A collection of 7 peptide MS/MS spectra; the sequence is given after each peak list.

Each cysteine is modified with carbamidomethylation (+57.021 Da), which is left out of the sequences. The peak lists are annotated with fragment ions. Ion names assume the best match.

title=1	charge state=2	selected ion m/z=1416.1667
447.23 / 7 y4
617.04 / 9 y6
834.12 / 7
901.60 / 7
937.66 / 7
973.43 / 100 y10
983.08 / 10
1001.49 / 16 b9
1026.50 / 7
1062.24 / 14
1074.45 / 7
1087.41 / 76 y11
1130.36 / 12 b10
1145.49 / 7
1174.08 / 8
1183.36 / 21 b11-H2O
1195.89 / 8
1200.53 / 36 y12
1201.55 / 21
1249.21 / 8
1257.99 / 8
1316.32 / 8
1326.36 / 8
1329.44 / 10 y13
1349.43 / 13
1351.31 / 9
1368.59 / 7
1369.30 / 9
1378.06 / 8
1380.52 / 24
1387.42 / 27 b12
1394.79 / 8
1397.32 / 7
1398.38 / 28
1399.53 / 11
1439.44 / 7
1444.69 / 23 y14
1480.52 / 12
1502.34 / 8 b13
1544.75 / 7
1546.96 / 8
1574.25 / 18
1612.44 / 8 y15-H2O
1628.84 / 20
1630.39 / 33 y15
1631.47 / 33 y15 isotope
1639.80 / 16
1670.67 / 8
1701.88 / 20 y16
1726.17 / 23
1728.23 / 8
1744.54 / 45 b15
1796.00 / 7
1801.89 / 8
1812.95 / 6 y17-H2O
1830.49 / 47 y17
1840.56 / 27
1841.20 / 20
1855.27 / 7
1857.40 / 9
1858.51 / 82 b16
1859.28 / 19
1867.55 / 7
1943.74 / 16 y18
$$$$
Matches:
1. LADAMVTWIEAWDELNPSTAAVENGK | 90%
Modified residues: none
Formula: C125H191N31O42S
Bond coverage: 11 of 25
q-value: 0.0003
Taxon: Oryza sativa
Stretches of unproven order: L1-W8, P17-A20, A21-V22, E23-K26

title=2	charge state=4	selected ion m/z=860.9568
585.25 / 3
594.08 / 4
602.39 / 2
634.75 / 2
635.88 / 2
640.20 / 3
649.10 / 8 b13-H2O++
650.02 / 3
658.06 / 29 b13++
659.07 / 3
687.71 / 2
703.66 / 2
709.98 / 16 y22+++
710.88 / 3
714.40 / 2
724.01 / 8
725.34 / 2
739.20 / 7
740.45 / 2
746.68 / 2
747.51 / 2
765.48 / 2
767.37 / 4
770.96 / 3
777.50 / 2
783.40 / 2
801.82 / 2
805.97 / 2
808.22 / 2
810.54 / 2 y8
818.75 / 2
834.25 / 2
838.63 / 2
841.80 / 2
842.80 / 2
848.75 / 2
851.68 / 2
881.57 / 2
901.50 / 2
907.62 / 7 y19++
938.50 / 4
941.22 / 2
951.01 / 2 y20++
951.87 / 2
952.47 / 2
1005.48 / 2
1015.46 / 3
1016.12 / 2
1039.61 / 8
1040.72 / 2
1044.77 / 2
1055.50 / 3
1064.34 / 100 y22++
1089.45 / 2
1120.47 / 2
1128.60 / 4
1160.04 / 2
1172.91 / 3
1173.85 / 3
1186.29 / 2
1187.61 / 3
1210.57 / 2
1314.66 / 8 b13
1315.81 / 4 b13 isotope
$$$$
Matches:
1. APTPRPPTPASLQPESPGVFFTAAAAAAPVGSSHR | 90%
Modified residues: none
Formula: C154H238N44O46
Bond coverage: 4 of 34
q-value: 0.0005
Stretches of unproven order: A1-Q13, P14-E15, P17-A27, A28-R35

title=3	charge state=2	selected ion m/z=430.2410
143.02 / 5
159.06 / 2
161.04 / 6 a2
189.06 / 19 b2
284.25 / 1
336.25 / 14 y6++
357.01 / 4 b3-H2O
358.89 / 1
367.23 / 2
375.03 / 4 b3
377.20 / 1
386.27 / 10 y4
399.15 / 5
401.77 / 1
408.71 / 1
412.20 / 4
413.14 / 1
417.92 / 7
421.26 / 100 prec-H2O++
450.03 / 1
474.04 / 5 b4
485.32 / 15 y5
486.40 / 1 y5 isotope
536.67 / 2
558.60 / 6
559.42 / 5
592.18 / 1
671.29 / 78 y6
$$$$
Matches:
1. STWVPAAK | 90%
Modified residues: none
Formula: C40H62N10O11
Bond coverage: 3 of 7
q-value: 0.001
Stretches of unproven order: S1-T2, P5-K8

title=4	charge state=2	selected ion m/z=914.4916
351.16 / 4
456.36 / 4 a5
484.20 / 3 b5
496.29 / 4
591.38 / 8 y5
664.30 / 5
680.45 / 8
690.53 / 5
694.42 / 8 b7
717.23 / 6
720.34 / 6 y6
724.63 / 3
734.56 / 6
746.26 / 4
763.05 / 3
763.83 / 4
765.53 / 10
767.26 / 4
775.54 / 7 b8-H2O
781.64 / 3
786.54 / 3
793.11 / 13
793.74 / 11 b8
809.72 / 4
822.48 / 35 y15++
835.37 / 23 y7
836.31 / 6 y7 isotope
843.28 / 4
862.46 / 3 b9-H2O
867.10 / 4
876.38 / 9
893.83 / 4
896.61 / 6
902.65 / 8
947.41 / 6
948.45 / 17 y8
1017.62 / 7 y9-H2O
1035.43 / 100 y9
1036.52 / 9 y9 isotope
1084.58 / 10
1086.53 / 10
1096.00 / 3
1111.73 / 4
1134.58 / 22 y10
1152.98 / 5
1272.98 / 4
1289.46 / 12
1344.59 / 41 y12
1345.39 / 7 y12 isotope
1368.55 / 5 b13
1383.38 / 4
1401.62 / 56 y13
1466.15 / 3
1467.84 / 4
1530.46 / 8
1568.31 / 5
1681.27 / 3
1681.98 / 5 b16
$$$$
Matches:
1. LALEGPLVSIDEMEAIK | 99%
Modified residues: none
Formula: C81H138N18O27S
Bond coverage: 11 of 16
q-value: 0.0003
Stretches of unproven order: L1-A2, L3-E4, P6-L7, E14-I16

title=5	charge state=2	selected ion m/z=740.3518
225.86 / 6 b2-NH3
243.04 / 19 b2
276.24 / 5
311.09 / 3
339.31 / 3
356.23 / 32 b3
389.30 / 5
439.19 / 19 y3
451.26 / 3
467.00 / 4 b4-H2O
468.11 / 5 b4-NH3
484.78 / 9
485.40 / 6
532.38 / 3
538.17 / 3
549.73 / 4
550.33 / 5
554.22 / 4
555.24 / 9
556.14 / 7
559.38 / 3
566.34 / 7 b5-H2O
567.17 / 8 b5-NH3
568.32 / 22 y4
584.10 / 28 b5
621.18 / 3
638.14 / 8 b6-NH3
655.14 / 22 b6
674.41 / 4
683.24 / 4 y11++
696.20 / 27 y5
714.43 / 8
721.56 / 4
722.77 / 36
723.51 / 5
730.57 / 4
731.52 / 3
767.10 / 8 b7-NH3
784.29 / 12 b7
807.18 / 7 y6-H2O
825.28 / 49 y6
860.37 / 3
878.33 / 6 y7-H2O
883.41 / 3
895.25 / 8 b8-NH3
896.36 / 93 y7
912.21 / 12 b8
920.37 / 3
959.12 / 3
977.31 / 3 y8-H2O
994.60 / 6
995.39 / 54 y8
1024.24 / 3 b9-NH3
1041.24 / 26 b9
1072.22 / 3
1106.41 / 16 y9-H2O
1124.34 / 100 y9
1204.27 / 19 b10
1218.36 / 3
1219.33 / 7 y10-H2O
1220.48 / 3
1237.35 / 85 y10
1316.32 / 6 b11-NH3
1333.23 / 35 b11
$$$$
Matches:
1. NQIEVAEQEYEK | 99%
Modified residues: none
Formula: C63H98N16O25
Bond coverage: 11 of 11
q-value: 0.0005
Taxon: Oryza sativa
Stretches of unproven order: none

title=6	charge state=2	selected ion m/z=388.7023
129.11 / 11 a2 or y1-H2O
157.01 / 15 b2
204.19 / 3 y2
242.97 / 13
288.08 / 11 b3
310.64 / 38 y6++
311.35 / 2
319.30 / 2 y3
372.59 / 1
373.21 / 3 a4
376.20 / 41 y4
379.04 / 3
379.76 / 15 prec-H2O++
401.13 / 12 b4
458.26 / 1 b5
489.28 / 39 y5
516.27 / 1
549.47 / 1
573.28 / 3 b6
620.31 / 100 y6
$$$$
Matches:
1. GVMIGDGK | 99%
Modified residues: none
Formula: C32H57N9O11S
Bond coverage: 5 of 7
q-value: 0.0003
Stretches of unproven order: G1-V2, G7-K8

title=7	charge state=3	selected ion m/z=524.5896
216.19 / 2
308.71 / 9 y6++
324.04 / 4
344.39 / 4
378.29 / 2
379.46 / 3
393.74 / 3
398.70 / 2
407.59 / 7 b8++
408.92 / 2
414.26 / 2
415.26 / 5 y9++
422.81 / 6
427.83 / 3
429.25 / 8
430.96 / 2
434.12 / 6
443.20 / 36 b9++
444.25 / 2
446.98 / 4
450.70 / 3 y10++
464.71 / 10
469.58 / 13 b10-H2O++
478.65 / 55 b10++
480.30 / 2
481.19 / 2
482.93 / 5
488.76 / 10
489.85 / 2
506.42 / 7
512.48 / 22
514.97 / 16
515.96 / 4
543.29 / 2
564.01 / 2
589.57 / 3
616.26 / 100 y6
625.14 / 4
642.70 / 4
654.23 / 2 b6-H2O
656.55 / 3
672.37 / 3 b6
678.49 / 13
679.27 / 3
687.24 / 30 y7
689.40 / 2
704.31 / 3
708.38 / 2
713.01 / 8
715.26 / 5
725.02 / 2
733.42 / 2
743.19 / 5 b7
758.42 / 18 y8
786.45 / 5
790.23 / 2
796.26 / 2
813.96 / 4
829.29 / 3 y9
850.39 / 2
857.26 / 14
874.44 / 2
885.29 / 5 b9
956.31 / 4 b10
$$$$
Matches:
1. EKEDAVAAAAPDEGAK | 90%
Modified residues: none
Formula: C65H106N18O27
Bond coverage: 5 of 15
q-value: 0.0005
Taxon: Oryza sativa
Stretches of unproven order: E1-V6, P11-K16

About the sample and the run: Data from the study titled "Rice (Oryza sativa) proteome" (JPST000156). Derived from Oryza sativa. Digestion protease: trypsin. MS/MS acquired on LTQ Orbitrap. The fragment scans are low resolution (about ±0.5 m/z).